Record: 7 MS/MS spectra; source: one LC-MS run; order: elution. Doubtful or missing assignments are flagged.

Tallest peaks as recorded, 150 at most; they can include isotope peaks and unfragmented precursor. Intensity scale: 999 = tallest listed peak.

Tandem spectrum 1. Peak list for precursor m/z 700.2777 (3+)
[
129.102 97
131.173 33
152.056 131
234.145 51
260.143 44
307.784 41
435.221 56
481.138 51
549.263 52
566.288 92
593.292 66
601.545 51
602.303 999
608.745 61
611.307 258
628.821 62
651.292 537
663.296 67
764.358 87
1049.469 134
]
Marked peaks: 234.145 [y2 +SK] | 435.221 [y4 +SN] | 549.263 [y5 +N] | 764.358 [y7 +TN] | 1049.469 [y11] | 260.143 [b2 +KM] | 129.102 [y1-H2O]
Call: KMS[+79.9663]GGSTM[+15.9949]SSGGGNTNNSNSK (very low); or KMSGGS[+79.9663]TM[+15.9949]SSGGGNTNNSNSK (very low); or KMSGGSTM[+15.9949]S[+79.9663]SGGGNTNNSNSK (very low); or KMSGGST[+79.9663]M[+15.9949]SSGGGNTNNSNSK (very low)
Precursor neutral mass: 2097.811 Da

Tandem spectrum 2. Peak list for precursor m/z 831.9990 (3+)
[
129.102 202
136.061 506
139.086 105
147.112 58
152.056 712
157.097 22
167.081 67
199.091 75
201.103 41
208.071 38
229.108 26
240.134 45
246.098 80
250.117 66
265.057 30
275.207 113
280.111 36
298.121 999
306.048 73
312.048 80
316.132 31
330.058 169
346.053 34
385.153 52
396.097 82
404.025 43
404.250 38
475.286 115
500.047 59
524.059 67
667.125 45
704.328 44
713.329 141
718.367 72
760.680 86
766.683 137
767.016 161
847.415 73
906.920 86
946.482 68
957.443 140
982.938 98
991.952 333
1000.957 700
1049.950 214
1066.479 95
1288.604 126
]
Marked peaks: 147.112 [y1 +K] | 275.207 [y2 +K] | 404.250 [y3 +E] | 475.286 [y4 +A] | 718.367 [y6 +QD] | 847.415 [y7 +E] | 946.482 [y8 +V] | 1049.950 [y19++] | 265.057 [b2 +S[+79.9663]P] | 396.097 [b3 +M] | 129.102 [y1-H2O] | 1288.604 [y12-H3PO4] | 713.329 [y13-H3PO4++] | 906.920 [y17-H3PO4++] | 957.443 [y18-H3PO4++] | 1000.957 [y19-H3PO4++] | 1066.479 [y20-H3PO4++] | 167.081 [b2-H3PO4] | 298.121 [b3-H3PO4] | 385.153 [b4-H3PO4] | 316.132 [internal PMS]
Call: S[+79.9663]PMSTNSSVHTGS[+79.9663]DVEQDAEKK (moderate); or S[+79.9663]PMSTNSSVHT[+79.9663]GSDVEQDAEKK (very low)
Precursor neutral mass: 2492.975 Da

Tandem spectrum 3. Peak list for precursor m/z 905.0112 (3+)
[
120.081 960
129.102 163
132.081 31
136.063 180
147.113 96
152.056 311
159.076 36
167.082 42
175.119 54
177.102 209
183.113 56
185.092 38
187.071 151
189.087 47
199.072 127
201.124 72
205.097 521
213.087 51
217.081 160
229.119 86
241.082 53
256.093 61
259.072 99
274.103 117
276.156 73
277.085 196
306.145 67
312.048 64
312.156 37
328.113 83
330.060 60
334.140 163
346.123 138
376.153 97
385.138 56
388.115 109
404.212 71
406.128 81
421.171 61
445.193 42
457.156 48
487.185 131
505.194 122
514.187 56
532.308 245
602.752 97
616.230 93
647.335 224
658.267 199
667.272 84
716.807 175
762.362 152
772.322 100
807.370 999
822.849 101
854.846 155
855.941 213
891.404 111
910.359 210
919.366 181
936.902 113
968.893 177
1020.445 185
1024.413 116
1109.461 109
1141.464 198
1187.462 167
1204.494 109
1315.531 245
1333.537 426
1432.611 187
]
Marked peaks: 147.113 [y1 +K] | 276.156 [y2 +E] | 404.212 [y3 +Q] | 532.308 [y4 +K] | 647.335 [y5 +D] | 762.362 [y6 +D] | 891.404 [y7 +E] | 1020.445 [y8 +E] | 205.097 [b2 +FG] | 334.140 [b3 +E] | 421.171 [b4 +S] | 129.102 [y1-H2O] | 1204.494 [y10-H3PO4] | 602.752 [y10-H3PO4++] | 1333.537 [y11-H3PO4] | 667.272 [y11-H3PO4++] | 1432.611 [y12-H3PO4] | 716.807 [y12-H3PO4++] | 854.846 [y14-H3PO4++] | 919.366 [y15-H3PO4++] | 968.893 [y16-H3PO4++] | 1141.464 [y19-H3PO4++] | 177.102 [a2] | 306.145 [a3] | 159.076 [internal GE-CO] | 187.071 [internal GE] | 189.087 [internal ES-CO] | 199.072 [internal ES-H2O] | 201.124 [internal EV-CO] | 217.081 [internal ES] | 229.119 [internal EV] | 256.093 [internal GES-H2O] | 274.103 [internal GES] | 277.085 [internal EM[+15.9949]] | 328.113 [internal ESE-H2O] | 346.123 [internal ESE] | 376.153 [internal VEM[+15.9949]] | 388.115 [internal EM[+15.9949]E-H2O] | 406.128 [internal EM[+15.9949]E] | 445.193 [internal SEEV] | 505.194 [internal EVEM[+15.9949]] | 120.081 [imm(F)]
Call: FGESEEVEM[+15.9949]EVES[+79.9663]DEEDDKQEK (very high)
Precursor neutral mass: 2712.012 Da; Order not fixed by the main ion series: F1-G2, E5-D14

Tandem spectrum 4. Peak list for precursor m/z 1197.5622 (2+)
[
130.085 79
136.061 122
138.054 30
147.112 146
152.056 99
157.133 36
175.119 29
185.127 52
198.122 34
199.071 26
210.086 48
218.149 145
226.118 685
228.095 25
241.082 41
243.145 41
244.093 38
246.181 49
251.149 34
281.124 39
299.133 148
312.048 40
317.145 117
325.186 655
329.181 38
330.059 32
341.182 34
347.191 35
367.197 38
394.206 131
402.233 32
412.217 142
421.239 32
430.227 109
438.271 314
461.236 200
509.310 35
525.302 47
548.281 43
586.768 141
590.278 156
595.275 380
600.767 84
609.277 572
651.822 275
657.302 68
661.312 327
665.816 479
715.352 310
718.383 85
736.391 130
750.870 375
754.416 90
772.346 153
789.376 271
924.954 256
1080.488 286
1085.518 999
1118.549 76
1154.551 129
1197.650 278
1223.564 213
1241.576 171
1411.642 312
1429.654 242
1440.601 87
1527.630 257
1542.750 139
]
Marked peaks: 147.112 [y1 +K] | 218.149 [y2 +A] | 347.191 [y3 +E] | 461.236 [y4 +N] | 590.278 [y5 +E] | 661.312 [y6 +A] | 789.376 [y7 +Q] | 1085.518 [y10 +PAQ] | 1440.601 [y13 +TSS[+79.9663]] | 1527.630 [y14 +S] | 430.227 [b5] | 754.416 [b8 +PQV] | 130.085 [y1-NH3] | 329.181 [y3-H2O] | 772.346 [y7-NH3] | 1154.551 [y11-H3PO4] | 1241.576 [y12-H3PO4] | 1429.654 [y14-H3PO4] | 1542.750 [y15-H3PO4] | 341.182 [b4-H2O] | 412.217 [b5-H2O] | 736.391 [b8-H2O] | 402.233 [a5] | 317.145 [internal GSTA] | 325.186 [internal PQV] | 438.271 [internal PQVL] | 525.302 [internal PQVLS]
Call: LGSTAPQVLSTSS[+79.9663]PAQQAENEAK (high)
Precursor neutral mass: 2393.110 Da; Order not fixed by the main ion series: L1-A5, P6-V8, T11-S13, P14-Q16

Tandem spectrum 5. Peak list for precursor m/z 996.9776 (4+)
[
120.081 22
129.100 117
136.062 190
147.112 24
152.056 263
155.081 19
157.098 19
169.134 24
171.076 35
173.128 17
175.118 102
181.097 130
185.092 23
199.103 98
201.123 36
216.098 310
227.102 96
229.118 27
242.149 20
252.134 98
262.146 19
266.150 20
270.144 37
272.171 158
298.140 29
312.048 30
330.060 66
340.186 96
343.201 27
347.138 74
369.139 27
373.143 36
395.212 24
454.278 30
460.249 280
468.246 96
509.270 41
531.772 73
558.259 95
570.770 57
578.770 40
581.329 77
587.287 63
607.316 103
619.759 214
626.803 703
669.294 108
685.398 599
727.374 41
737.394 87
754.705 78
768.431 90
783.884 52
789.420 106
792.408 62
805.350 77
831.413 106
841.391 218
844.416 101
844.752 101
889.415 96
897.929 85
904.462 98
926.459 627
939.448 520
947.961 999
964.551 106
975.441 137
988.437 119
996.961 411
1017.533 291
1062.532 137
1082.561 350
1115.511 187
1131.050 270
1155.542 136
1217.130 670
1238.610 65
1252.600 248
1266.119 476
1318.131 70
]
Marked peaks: 175.118 [y1 +R] | 262.146 [y2 +S] | 460.249 [y4 +PT] | 685.398 [y6 +PK] | 343.201 [y6++] | 1062.532 [y9 +PVT[+79.9663]] | 531.772 [y9++] | 841.391 [y15++] | 897.929 [y16++ +I] | 754.705 [y20+++] | 1266.119 [y23++ +PTA] | 844.416 [y23+++] | 216.098 [b2 +TN] | 347.138 [b3 +M] | 975.441 [b18++] | 768.431 [y7-H3PO4] | 964.551 [y9-H3PO4] | 587.287 [y10-NH3++] | 792.408 [y15-H3PO4++] | 889.415 [y16-NH3++] | 1082.561 [y20-H3PO4++] | 1217.130 [y23-H3PO4++] | 619.759 [b11-H2O++] | 669.294 [b12-H2O++] | 727.374 [b14-H3PO4++] | 926.459 [b18-H3PO4++] | 173.128 [internal TV-CO] | 201.123 [internal TV] | 227.102 [internal PE] | 242.149 [internal LQ] | 252.134 [internal PTA-H2O] | 270.144 [internal PTA] | 298.140 [internal APE] | 340.186 [internal PEL] | 468.246 [internal PELQ] | 581.329 [internal PELQI] | 844.752 [y23+++ M+1]
Call: TNMSSVKT[+79.9663]PETVVPTAPELQISTSTDQPVT[+79.9663]PKPTSR (very low); or TNMSS[+79.9663]VKTPETVVPTAPELQISTSTDQPVT[+79.9663]PKPTSR (very low); or TNMS[+79.9663]SVKTPETVVPTAPELQISTSTDQPVT[+79.9663]PKPTSR (very low); or TNMSSVKTPET[+79.9663]VVPTAPELQISTSTDQPVT[+79.9663]PKPTSR (very low)
Precursor neutral mass: 3983.881 Da

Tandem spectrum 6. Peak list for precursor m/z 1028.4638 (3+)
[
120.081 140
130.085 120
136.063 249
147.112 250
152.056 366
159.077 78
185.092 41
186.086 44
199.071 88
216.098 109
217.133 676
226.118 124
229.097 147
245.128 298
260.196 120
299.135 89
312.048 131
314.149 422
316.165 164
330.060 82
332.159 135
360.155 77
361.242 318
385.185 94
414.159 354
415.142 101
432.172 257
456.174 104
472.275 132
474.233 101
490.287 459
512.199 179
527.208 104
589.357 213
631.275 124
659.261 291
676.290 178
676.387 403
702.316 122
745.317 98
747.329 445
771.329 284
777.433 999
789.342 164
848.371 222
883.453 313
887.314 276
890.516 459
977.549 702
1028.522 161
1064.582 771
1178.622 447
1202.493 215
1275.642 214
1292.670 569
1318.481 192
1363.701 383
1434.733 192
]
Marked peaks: 147.112 [y1 +K] | 260.196 [y2 +L] | 361.242 [y3 +T] | 490.287 [y4 +E] | 589.357 [y5 +V] | 676.387 [y6 +S] | 777.433 [y7 +T] | 890.516 [y8 +I] | 977.549 [y9 +S] | 1064.582 [y10 +S] | 1178.622 [y11 +N] | 1292.670 [y12 +N] | 1363.701 [y13 +A] | 1434.733 [y14 +A] | 883.453 [y17++ +PFS] | 216.098 [b2 +QS] | 432.172 [b4 +TD] | 676.290 [b6 +PF] | 747.329 [b7 +A] | 848.371 [b8 +T] | 1318.481 [b12] | 130.085 [y1-NH3] | 472.275 [y4-H2O] | 1275.642 [y12-NH3] | 199.071 [b2-NH3] | 299.135 [b3-H2O] | 414.159 [b4-H2O] | 415.142 [b4-NH3] | 512.199 [b5-NH3] | 659.261 [b6-NH3] | 159.077 [internal SA] | 186.086 [internal AN] | 217.133 [internal PF-CO] | 245.128 [internal PF] | 314.149 [internal PFS-H2O] | 316.165 [internal PFA] | 332.159 [internal PFS] | 360.155 [internal DPF] | 474.233 [internal PFSAA] | 120.081 [imm(F)]
Call: QSTDPFATS[+79.9663]STDPFSAANNSSITSVETLK (low); or QSTDPFATSS[+79.9663]TDPFSAANNSSITSVETLK (low); or QSTDPFATSST[+79.9663]DPFSAANNSSITSVETLK (very low)
Precursor neutral mass: 3082.370 Da

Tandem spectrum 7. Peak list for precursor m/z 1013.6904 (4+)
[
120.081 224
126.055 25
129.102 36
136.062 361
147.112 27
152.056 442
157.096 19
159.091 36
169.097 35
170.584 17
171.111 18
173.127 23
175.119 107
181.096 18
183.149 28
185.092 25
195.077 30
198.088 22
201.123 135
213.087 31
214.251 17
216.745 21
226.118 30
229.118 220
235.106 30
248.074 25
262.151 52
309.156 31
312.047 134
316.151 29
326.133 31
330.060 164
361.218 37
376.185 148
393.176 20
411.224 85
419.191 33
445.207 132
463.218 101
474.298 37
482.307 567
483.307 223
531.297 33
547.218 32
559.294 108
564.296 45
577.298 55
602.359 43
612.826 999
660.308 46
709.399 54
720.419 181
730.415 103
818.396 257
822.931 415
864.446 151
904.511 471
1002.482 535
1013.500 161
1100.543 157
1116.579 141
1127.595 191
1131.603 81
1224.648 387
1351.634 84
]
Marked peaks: 175.119 [y1 +R] | 262.151 [y2 +S] | 361.218 [y3 +V] | 474.298 [y4 +L] | 602.359 [y5 +Q] | 730.415 [y6 +Q] | 1127.595 [y9 +PNW] | 564.296 [y9++] | 1224.648 [y10 +P] | 612.826 [y10++] | 577.298 [b5] | 559.294 [b5-H2O] | 316.151 [b6-NH3++] | 309.156 [internal PPN] | 120.081 [imm(F)] | 159.091 [imm(W)]
Call: KFDSVAFGES[+79.9663]QSEDEQFENDLETDPPNWQQLVSR (low); or KFDSVAFGESQS[+79.9663]EDEQFENDLETDPPNWQQLVSR (very low); or KFDSVAFGESQSEDEQFENDLET[+79.9663]DPPNWQQLVSR (very low)
Precursor neutral mass: 4050.732 Da

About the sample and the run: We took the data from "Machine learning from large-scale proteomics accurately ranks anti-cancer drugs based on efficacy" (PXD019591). The analysed material came from Homo sapiens. Cleavage enzyme: trypsin. Instrument used: Q Exactive Plus.